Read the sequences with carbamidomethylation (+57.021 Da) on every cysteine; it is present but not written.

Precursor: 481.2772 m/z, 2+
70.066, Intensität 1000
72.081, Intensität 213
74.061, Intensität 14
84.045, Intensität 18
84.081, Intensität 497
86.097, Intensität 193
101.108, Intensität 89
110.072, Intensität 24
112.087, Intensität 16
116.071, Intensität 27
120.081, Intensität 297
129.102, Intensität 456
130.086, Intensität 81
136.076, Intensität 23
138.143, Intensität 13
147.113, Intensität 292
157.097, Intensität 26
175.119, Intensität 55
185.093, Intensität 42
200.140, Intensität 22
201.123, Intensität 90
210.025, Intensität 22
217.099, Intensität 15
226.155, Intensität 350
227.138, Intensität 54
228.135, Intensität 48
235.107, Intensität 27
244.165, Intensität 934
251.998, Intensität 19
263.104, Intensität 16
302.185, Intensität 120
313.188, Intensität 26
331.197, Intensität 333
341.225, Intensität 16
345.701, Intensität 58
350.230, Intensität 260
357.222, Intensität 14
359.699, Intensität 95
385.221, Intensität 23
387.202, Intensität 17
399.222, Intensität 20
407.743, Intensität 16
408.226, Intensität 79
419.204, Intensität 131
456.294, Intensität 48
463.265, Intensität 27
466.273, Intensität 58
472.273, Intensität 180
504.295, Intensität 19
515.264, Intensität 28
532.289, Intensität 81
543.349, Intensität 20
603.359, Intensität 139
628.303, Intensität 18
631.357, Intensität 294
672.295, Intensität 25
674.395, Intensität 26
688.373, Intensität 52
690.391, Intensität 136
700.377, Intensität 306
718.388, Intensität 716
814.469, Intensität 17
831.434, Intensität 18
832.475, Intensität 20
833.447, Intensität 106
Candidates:
  FDRLVSPK (99%)
Modified residues: none
Monoisotopic mass: 960.5393 Da
Mass error: +0.6 ppm
Share of listed intensity explained: 89%
Backbone bonds with an ion: 7 of 7
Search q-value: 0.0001
Measured neutral mass: 960.540 Da
Residues whose order the peaks leave open: none
Annotated peaks:
mz,ion
70.07,imm(P)
72.08,imm(V)
84.08,imm(K-NH3)
86.10,imm(L/I)
101.11,imm(K)
112.09,imm(R-NH3)
120.08,imm(F)
129.10,y1-H2O
130.09,y1-NH3
147.11,y1
157.10,internal SP-CO
185.09,internal SP
226.16,y2-H2O
227.14,y2-NH3
235.11,a2
244.17,y2
263.10,b2
313.19,y3-H2O
331.20,y3
341.23,y6-H2O²⁺
350.23,y6²⁺
359.70,b6²⁺
385.22,internal DRL
399.22,b7-H2O²⁺
407.74,y7²⁺
408.23,b7²⁺
419.20,b3
456.29,internal RLVS
472.27,precursor-H2O²⁺
504.30,a4
515.26,b4-NH3
532.29,b4
543.35,y5
603.36,a5
631.36,b5
690.39,a6
700.38,b6-H2O
718.39,b6

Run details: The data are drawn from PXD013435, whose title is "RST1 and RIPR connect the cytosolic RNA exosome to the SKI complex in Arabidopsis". The material is from Arabidopsis thaliana. Conditions of this sample: strain: Col-0; material: flower buds. The sample was digested using trypsin. Instrument of acquisition: Q Exactive.